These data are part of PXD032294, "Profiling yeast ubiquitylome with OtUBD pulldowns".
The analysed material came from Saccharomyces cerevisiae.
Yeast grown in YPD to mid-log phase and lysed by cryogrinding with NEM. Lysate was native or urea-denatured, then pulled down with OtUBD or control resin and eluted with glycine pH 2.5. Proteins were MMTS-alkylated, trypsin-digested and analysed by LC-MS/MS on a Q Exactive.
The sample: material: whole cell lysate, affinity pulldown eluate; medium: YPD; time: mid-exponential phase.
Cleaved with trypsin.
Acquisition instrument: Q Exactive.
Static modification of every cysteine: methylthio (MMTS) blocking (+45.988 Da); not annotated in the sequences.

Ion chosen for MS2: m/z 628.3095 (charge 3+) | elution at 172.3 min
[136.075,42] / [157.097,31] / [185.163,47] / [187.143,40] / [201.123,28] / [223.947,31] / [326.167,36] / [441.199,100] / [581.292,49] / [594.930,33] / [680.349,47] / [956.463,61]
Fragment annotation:
- 441.199: int. PIDD
- 581.292: y5
- 680.349: y6
- 956.463: y8
Putative peptide: MEPIDDILFEVTDAFK (confidence 0.30); MEPIDDLLFEVTDAFK (confidence 0.30)
The sequence fits with Ile and with Leu.